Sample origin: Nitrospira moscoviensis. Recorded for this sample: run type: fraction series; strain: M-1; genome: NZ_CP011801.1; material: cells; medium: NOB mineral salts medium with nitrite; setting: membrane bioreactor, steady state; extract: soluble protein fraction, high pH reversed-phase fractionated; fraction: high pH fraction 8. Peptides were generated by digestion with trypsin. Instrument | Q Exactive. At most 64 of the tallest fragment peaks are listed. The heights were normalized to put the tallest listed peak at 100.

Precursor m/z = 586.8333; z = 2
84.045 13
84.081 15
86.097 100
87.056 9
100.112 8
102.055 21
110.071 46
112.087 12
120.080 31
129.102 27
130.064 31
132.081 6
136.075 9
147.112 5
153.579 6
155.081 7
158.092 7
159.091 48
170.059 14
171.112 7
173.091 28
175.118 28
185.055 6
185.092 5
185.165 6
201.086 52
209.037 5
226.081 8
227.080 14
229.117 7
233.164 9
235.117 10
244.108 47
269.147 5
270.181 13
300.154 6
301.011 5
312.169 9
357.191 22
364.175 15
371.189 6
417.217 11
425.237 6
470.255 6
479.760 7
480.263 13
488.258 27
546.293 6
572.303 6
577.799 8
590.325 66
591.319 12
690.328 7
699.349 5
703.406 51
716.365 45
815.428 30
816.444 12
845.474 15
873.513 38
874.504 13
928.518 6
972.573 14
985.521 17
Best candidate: AEVGLIGTLSGR, 0.90
Formula: C50H89N15O17 | Calculated mass: 1171.6561 Da | Share of listed intensity explained: 40% | Bonds covered: 5 of 11 | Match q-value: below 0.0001 | Organism: Nitrospira moscoviensis | Order not shown by the fragments: A1-E2, G4-L5, G7-G11
What each peak is:
| m/z | ion |
|---|---|
| 84.045 | imm. E-H2O |
| 86.097 | imm. L/I |
| 102.055 | imm. E |
| 112.087 | imm. R-NH3 |
| 158.092 | y1-NH3 |
| 173.091 | a2 |
| 175.118 | y1 |
| 201.086 | b2 |
| 270.181 | int. VGL |
| 300.154 | b3 |
| 470.255 | b5 |
| 590.325 | y6 |
| 703.406 | y7 |
| 873.513 | y9 |
| 972.573 | y10 |
Probable second peptide in the scan: WGLVEVAAGNR [z=2] - b2 244.108, b3 357.191, y4 417.217, y5 488.258, y7 716.365, y8 815.428, y9 928.518